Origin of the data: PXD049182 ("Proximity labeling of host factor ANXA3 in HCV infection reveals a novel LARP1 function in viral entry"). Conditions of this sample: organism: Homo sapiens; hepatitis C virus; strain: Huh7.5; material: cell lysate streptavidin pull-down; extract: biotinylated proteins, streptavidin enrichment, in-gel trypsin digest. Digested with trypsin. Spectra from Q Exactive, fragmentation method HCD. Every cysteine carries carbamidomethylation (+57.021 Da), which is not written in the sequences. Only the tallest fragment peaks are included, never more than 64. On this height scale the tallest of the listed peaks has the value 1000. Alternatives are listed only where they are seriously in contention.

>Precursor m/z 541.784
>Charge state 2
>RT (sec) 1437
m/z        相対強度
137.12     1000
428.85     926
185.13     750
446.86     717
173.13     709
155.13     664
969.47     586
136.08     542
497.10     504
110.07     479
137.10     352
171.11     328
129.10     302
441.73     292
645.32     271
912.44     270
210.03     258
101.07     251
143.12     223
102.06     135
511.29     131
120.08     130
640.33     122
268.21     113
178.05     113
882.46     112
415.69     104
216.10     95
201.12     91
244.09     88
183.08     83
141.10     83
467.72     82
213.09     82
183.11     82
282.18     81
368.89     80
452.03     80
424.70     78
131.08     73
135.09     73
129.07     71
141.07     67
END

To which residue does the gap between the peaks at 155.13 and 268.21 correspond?
The spacing comes out at 113.08. That corresponds to leucine or isoleucine (L/I), residue mass 113.08.

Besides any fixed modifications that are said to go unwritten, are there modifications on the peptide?
Yes, the peptide has a heavy SILAC label on K10.

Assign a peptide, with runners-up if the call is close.
1) LGGSQEDQIK[Label:13C(6)15N(2)] [high]

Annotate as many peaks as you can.
137.12 -> y1-H2O, 155.13 -> y1, 969.47 -> y9, 171.11 -> b2, 912.44 -> y8, 101.07 -> Imm-Q, 143.12 -> a2, 102.06 -> Imm-E, 511.29 -> y4, 640.33 -> y5, 268.21 -> y2

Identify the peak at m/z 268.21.
m/z: 268.21 | Ion: y2 | Description: the last 2 residues (IK), charge 1+

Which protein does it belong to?
Transaldolase (TALDO1, P37837, Homo sapiens), residues 72 to 81.